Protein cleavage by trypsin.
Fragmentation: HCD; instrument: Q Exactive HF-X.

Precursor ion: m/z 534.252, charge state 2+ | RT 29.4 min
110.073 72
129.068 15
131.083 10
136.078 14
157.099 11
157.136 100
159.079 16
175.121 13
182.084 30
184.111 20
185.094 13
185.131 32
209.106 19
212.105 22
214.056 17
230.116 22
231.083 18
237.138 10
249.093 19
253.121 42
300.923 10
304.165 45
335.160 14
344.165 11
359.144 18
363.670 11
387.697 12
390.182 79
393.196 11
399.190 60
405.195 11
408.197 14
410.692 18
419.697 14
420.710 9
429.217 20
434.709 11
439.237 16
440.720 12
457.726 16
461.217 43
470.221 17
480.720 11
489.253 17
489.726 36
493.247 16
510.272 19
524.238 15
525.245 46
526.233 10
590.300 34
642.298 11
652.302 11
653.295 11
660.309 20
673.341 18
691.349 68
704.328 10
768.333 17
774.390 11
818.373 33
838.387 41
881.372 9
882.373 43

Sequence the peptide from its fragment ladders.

For the precursor at m/z 534.252 in charge state 2+, the neutral mass is 1066.489 Da.

Here is the y series, read from the C-terminus and starting from water plus a proton (19.018):
y1 182.084: +163.066 = Y
y2 253.121: +71.037 = A
y3 390.182: +137.061 = H
y4 489.253: +99.071 = V
y5 590.300: +101.047 = T
y6 691.349: +101.049 = T
y7 838.387: +147.038 = M(+15.99)
Delta (MH+ - last y): 229.11 = a gap that fits Q + T (order open)

b series from the N-terminal end, starting value H+ (1.007):
b? 129.068: +128.061 = a gap that fits Q, or A + G (order open)
b? 230.116: +101.048 = T

Result: {128.061}TM[Oxidation]TTVHAY, incomplete where a mass is shown.

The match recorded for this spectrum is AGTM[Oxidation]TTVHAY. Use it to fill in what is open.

- AG: calculated 128.059, observed 128.061
The whole peptide comes to 1066.475 Da, against 1066.489 measured.

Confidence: high
Peaks accounted for:
182.084: y1
253.121: y2
390.182: y3
489.253: y4
590.300: y5
691.349: y6
838.387: y7
419.697: y7 2+
470.221: y8 2+
129.068: b2
230.116: b3
408.197: b8 2+
673.341: y6-H2O
774.390: y7-CH4SO
387.697: y7-CH4SO 2+
410.692: y7-H2O 2+
461.217: y8-H2O 2+
489.726: y9-H2O 2+
212.105: b3-H2O
359.144: b4-H2O
660.309: b7-H2O
399.190: b8-H2O 2+
434.709: b9-H2O 2+
525.245: precursor-H2O 2+
131.083: int. GT-CO
159.079: int. GT
209.106: int. HA
231.083: int. TM[Oxidation]-H2O
237.138: int. VH
249.093: int. TM[Oxidation]
439.237: int. TTVH
110.073: imm. H
136.078: imm. Y